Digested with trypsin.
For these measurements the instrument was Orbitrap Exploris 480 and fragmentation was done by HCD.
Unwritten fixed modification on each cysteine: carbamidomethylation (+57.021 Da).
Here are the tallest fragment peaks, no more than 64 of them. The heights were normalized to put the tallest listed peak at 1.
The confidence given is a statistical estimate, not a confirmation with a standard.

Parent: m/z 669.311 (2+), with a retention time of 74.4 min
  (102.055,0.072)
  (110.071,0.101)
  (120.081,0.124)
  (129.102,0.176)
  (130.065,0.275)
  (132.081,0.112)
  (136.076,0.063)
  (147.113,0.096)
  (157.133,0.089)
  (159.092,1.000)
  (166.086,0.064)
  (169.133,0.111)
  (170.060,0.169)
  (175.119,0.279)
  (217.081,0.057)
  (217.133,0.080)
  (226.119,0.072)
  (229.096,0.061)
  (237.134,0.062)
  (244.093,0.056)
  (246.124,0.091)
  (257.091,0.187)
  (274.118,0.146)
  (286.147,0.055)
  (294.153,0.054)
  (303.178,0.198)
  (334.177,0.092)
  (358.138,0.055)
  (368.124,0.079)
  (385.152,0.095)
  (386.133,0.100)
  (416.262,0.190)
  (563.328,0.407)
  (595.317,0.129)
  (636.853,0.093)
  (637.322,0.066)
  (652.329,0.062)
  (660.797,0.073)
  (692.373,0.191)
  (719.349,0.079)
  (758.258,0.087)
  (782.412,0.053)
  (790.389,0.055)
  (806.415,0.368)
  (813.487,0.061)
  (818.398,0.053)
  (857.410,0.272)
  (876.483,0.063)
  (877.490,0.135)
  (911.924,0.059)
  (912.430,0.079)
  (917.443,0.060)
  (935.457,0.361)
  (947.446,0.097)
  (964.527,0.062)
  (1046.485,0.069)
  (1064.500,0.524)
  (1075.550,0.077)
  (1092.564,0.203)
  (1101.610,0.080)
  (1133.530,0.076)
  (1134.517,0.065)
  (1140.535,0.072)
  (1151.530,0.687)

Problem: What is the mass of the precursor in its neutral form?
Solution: 1336.607 Da, the result of (m/z minus 1.00728) times 2.

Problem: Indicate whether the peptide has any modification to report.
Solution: No, none.

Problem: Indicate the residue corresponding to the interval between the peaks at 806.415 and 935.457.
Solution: Peak-to-peak difference 129.042; matches glutamate (E), residue mass 129.043.

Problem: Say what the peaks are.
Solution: y1+ +R (175.119), y2+ +Q (303.178), y3+ +L (416.262), y4+ +F (563.328), y5+ +E (692.373), y6+ +N (806.415), y7+ +E (935.457), y8+ +E (1064.500), y9+ +S (1151.530), b2+ +WS (274.118), y7-H2O+ (917.443), y8-H2O+ (1046.485), y9-H2O+ (1133.530), b3-H2O+ (385.152), b6-NH3+ (758.258), a2+ (246.124), prec-NH3++ (660.797), internal-SE (217.081), internal-EN (244.093), Imm-E (102.055), Imm-F (120.081), Imm-W (159.092)

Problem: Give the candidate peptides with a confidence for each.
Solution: {"WSEENEFLQR": 0.99}

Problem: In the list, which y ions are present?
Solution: y1, y2, y3, y4, y5, y6, y7, y8 and y9.

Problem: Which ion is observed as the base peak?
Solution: mz=159.092; ion=Imm-W; description=the immonium ion of tryptophan

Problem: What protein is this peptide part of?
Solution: Ribonucleoside-diphosphate reductase subunit beta (nrdF, Q1MBD6, Rhizobium johnstonii), residues 129 to 138 (other genes whose proteins hold it: 10).

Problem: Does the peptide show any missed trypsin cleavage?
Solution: None.